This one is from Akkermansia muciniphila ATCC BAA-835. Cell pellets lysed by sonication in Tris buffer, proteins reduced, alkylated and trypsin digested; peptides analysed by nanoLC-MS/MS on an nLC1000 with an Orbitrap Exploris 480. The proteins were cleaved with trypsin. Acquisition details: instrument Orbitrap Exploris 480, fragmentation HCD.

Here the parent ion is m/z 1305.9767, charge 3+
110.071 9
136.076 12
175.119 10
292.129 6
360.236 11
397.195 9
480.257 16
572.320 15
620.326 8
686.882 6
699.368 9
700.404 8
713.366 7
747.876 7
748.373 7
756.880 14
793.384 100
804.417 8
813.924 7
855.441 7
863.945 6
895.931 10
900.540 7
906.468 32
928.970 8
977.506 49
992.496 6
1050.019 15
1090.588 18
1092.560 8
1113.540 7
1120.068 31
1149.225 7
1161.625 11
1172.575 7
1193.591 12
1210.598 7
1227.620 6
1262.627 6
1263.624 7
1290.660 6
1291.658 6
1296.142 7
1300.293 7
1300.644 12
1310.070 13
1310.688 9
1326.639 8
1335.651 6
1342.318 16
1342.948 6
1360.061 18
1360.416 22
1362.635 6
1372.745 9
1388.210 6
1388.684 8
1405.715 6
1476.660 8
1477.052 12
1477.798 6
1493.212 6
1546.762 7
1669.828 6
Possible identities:
#1 ACGAYLFVDMAHIAGLVAGGQHPNPVPHADFVSSTTHK (60%)
Precursor neutral mass: 3914.908 Da
Ion assignments:
110.071,imm H
136.076,imm Y
713.366,y13^2
906.468,y8
1262.627,y25^2
1300.293,precursor-NH3^3
1310.688,y26-NH3^2
1326.639,y12
1335.651,b27-NH3^2